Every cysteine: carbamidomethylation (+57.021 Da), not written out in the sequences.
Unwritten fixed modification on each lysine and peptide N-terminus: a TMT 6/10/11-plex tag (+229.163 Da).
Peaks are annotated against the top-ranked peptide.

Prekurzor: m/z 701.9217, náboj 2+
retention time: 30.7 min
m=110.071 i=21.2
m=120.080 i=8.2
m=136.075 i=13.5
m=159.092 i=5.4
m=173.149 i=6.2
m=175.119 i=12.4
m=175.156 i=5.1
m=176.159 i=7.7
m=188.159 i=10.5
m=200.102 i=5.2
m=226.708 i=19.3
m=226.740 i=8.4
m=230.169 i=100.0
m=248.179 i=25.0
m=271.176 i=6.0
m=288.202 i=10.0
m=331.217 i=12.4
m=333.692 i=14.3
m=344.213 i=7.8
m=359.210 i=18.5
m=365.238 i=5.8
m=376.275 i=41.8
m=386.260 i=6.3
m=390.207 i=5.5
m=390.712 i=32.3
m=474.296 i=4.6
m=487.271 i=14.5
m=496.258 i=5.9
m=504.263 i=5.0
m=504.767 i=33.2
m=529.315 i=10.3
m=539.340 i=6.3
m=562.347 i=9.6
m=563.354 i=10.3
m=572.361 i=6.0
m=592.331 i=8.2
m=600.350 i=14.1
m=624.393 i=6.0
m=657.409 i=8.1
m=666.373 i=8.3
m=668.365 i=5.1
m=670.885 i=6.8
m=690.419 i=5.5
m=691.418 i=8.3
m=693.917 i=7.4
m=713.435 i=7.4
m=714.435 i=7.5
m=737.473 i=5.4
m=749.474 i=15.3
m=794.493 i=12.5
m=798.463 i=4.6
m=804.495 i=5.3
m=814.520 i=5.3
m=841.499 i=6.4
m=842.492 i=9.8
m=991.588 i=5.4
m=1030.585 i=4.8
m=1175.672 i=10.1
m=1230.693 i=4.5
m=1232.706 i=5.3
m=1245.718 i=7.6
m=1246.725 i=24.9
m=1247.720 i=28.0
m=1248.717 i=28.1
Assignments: 376.275 = y1 +K | 562.347 = y2 +W | 690.419 = y3 +Q | 359.210 = b1 +E | 487.271 = b2 +Q | 600.350 = b3 +L | 713.435 = b4 +L | 841.499 = b5 +Q | 331.217 = a1 | 572.361 = a3 | 159.092 = immonium W | 230.169 = cleaved tag
Proposed sequence: EQLLQWK
Confidence: near certain, 99%
Modified residues: only the fixed ones
Elemental formula: C60[13C]8H109N13[15N]2O16
Monoisotopic mass: 1401.8386 Da
Precursor mass error: -6.9 ppm
Bond coverage: 6 of 6
Residues whose order the peaks leave open: none

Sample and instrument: The sample was sourced from Arabidopsis thaliana. Sample conditions: material: whole seedlings. The peptides come from proteins digested with trypsin. Acquired on Q Exactive with HCD.